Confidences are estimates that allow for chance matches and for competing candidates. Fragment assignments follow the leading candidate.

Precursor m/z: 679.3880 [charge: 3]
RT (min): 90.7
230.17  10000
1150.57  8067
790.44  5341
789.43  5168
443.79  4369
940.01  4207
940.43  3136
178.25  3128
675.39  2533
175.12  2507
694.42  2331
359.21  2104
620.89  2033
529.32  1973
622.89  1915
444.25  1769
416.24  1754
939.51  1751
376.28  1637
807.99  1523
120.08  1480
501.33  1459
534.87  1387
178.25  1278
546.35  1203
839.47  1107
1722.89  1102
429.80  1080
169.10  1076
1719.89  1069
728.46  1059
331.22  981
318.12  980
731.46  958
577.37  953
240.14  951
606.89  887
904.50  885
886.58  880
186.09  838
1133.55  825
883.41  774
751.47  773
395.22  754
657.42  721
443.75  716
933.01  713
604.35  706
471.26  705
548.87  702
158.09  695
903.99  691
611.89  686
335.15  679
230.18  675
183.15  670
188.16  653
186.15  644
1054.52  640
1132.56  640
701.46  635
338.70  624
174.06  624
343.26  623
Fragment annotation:
y1	175.12
y2	335.15
y7	883.41
y8	940.43
y10	1150.57
y13^2+	839.47
b1	359.21
b2	416.24
b3	529.32
b4	886.58
b4^2+	443.79
b6^2+	548.87
b7^2+	577.37
b8^2+	620.89
b9^2+	694.42
b11^2+	807.99
y1-NH3	158.09
y2-NH3	318.12
y10-H2O	1132.56
y10-NH3	1133.55
b8-H2O^2+	611.89
a1	331.22
a3	501.33
imm. F	120.08
intact tag	230.17
Suggested sequence: (+229.16)-EGLK(+229.16)PIGSFLNSC(+57.02)R
Estimated confidence: 99%
Modified residues: a TMT 6/10/11-plex tag on the N-terminus, a TMT 6/10/11-plex tag on K4 and carbamidomethylation on C13
Explained intensity: 50%
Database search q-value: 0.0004
Neutral mass: 2035.142 Da

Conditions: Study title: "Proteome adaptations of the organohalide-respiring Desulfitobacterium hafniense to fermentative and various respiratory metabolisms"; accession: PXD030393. Species of origin: Desulfitobacterium hafniense DCB-2. Sample conditions: strain: DCB-2; material: cells; extract: OFF-Gel peptide fraction; fraction: 12. Protease for the digest: trypsin. The spectra come from Orbitrap Fusion Lumos, and fragmentation was by HCD.